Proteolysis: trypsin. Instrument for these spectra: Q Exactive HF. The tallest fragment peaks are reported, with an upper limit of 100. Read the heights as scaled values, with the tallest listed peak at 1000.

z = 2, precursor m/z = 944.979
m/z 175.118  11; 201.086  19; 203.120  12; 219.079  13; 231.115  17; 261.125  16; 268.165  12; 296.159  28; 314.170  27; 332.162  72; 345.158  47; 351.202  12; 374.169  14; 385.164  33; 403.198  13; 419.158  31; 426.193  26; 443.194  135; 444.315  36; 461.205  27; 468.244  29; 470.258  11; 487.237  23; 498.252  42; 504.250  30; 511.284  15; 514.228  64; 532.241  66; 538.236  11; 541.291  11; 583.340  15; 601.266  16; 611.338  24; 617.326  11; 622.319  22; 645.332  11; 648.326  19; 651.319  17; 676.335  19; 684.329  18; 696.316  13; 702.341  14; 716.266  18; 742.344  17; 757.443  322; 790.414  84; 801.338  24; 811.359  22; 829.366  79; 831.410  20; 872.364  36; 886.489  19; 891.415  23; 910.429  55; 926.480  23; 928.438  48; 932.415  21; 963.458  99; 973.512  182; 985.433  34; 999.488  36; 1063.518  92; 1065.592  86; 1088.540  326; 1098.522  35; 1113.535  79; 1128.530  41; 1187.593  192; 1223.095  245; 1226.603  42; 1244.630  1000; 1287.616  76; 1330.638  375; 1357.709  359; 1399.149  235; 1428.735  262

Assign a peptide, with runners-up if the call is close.
EAIM(ox)AIGVDSEPSEALLK
Confidence in the match: 0.99
Could also be: none

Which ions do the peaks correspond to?
201.086  b2
219.079  internal M(ox)A
261.125  internal IM(ox)
296.159  b3-H2O
314.170  b3
332.162  internal AIM(ox)
403.198  internal AIM(ox)A
443.194  b4-H2O
444.315  y4
461.205  b4
468.244  b5-CH4SO
498.252  internal PSEAL
514.228  b5-H2O
532.241  b5
611.338  internal PSEALL
617.326  a6
645.332  b6
684.329  b7-H2O
702.341  b7
757.443  y7
886.489  y8
973.512  y9
1088.540  y10
1187.593  y11
1226.603  y12-H2O
1244.630  y12
1357.709  y13
1428.735  y14

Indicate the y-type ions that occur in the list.
y4, y7, y8, y9, y10, y11, y12, y13 and y14.

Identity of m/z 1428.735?
At m/z 1428.735: y14, corresponding to the last 14 residues (AIGVDSEPSEALLK), charge 1+.

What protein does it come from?
phosphoglycerate dehydrogenase (A6XGS4, Polytomella parva), residues 156 to 173.